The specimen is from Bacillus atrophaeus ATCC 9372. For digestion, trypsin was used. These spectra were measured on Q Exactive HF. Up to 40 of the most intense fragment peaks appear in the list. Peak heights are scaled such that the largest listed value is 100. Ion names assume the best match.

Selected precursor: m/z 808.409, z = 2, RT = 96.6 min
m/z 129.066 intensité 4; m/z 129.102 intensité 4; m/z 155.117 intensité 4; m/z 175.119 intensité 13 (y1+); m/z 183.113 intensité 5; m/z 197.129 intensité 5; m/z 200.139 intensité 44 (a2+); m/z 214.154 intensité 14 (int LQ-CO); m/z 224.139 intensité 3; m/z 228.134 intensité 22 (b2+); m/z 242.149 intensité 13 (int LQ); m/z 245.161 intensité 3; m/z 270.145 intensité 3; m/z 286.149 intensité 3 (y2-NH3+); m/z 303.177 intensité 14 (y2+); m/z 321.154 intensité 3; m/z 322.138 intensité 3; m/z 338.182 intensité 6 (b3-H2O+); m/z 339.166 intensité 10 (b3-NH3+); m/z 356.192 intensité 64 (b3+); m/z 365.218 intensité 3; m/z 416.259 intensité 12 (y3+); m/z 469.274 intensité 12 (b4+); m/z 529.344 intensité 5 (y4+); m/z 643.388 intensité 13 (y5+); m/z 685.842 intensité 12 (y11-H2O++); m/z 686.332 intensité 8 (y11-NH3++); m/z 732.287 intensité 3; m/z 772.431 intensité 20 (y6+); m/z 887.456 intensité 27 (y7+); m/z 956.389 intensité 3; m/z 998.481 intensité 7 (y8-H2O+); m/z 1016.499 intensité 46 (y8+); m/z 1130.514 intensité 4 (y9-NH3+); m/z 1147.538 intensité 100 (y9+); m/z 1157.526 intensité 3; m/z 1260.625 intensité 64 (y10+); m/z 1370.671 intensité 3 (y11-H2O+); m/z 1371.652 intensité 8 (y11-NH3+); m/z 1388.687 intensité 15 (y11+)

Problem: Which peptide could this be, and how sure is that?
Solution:
- NLQIMEDENLIQR (confidence 99%)

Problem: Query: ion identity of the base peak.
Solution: The ion at m/z 1147.538 is y9+, corresponding to the last 9 residues (MEDENLIQR), charge 1+.

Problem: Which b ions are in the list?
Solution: b2, b3 and b4.

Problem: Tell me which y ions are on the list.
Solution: y1, y2, y3, y4, y5, y6, y7, y8, y9, y10 and y11.